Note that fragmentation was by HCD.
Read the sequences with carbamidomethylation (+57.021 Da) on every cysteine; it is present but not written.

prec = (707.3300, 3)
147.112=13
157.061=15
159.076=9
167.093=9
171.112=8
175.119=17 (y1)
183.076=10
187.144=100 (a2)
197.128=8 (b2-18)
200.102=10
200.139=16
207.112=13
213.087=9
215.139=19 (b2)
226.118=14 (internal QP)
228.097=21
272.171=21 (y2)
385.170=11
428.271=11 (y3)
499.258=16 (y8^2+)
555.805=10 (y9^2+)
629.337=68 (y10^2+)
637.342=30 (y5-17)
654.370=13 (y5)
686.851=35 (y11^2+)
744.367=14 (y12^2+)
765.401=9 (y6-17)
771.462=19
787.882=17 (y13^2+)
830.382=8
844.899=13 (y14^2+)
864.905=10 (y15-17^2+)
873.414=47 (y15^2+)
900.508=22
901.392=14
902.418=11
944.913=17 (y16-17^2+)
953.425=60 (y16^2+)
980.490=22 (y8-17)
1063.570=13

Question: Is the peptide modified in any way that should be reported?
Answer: No, there is none to report.

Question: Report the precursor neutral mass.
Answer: Evaluating 3 × (m/z − 1.00728) gives 2118.968 Da.

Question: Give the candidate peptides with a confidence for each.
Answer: TLCGNSDDFLSQQPERPR - 99%

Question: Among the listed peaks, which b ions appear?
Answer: b2.

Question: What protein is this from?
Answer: Tartrate-resistant acid phosphatase type 5 (ACP5, P13686), residues 159 to 176.

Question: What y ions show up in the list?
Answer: y1, y2, y3, y5, y8, y9, y10, y11, y12, y13, y14, y15 and y16.

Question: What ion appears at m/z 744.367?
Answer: The ion at m/z 744.367 is y12^2+, corresponding to the last 12 residues (DDFLSQQPERPR), charge 2+.